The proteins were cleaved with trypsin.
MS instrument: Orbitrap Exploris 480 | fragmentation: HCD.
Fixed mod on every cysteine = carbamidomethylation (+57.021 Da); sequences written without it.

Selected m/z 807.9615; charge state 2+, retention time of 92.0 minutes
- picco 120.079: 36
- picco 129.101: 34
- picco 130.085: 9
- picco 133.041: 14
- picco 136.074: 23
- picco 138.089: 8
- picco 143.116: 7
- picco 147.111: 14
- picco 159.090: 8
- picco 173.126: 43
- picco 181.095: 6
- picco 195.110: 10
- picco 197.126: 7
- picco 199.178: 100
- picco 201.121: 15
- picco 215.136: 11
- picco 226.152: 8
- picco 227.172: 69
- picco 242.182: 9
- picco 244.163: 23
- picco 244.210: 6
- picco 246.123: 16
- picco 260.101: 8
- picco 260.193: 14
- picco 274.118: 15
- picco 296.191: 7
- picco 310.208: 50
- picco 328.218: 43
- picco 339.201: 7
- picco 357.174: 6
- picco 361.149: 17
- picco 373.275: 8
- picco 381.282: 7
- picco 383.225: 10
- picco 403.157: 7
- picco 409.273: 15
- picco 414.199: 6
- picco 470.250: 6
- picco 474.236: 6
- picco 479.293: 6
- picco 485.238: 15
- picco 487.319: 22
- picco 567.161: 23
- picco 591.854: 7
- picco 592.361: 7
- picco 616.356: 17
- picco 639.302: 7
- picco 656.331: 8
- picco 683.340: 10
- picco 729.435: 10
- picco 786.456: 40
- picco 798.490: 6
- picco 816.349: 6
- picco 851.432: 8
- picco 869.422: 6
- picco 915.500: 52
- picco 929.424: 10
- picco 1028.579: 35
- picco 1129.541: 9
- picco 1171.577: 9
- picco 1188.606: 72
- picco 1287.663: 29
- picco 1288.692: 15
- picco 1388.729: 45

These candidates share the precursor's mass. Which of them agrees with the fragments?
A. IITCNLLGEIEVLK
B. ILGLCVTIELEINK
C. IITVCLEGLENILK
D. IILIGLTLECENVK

(C)
Matched b and y ions stand at 5 for A, 4 for B, 11 for C and 3 for D.

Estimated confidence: confident, 99%
Fragment annotation: [(199.178, "a_2+"), (1188.606, "y_10+"), (227.172, "b_2+"), (915.500, "y_8+"), (310.208, "b_3-H2O+"), (1388.729, "y_12+"), (328.218, "b_3+"), (173.126, "int(TV-CO)"), (786.456, "y_7+"), (1028.579, "y_9+"), (129.101, "y_1-H2O+"), (487.319, "y_4+"), (616.356, "y_5+"), (361.149, "int(TVC)"), (246.123, "int(CL-CO)"), (409.273, "b_4-H2O+"), (274.118, "int(CL)"), (201.121, "int(TV)"), (133.041, "immonium C(cam)"), (260.193, "y_2+"), (147.111, "y_1+"), (215.136, "int(IT)"), (729.435, "y_6+"), (1171.577, "y_10-NH3+"), (130.085, "y_1-NH3+"), (242.182, "y_2-H2O+"), (260.101, "int(VC)"), (373.275, "y_3+"), (403.157, "int(CLE)"), (197.126, "int(IT-H2O)"), (357.174, "int(LEN)")]